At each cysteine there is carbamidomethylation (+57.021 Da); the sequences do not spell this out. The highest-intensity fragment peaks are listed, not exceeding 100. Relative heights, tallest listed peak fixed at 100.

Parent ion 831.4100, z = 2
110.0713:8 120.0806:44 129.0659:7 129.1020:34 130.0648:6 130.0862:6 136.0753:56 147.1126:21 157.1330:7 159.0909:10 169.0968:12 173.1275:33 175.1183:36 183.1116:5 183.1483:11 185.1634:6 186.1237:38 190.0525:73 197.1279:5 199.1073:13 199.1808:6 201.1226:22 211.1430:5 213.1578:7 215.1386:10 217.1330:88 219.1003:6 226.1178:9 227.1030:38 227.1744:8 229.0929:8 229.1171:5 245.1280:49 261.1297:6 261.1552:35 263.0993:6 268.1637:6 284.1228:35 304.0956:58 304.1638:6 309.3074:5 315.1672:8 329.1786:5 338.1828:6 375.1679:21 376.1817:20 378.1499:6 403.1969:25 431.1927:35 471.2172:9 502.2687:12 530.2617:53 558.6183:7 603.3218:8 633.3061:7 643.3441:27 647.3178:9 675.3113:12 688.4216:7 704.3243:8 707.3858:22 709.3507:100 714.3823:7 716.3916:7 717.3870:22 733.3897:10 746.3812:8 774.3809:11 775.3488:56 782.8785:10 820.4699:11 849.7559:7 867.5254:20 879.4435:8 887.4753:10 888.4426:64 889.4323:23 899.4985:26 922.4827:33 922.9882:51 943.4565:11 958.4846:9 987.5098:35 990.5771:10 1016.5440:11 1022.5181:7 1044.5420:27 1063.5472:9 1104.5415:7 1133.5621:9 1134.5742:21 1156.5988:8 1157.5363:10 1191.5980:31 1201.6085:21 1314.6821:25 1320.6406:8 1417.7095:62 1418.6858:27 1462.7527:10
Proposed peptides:
1. PFPEGFVIANDVDNK (99%)
Mods: none | Formula: C76H112N18O24 | Error: -2.5 ppm | Intensity explained: 42% | Bonds covered: 12 of 14 | Protein match: RNA cytosine C(5)-methyltransferase NSUN2 (NSUN2, Q08J23) | Residues: 205-219 | Species: Homo sapiens | Measured neutral mass: 1660.805 Da | Stretches of unproven order: N10-V12
Peak assignments: 120.08 immonium F | 129.10 y1-18 | 130.09 y1-17 | 147.11 y1 | 217.13 a2 | 245.13 b2 | 261.16 y2 | 284.12 int PEG | 304.16 int GFV | 376.18 y3 | 431.19 int FPEG | 471.22 b4 | 530.26 int PEGFV | 643.34 int PEGFVI | 647.32 a6 | 675.31 b6 | 704.32 y6 | 709.35 y13(2+) | 746.38 a7 | 774.38 b7 | 775.35 y7 | 782.88 y14(2+) | 888.44 y8 | 987.51 y9 | 1134.57 y10 | 1191.60 y11 | 1320.64 y12

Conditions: Sample organism: Homo sapiens. These are HCD spectra.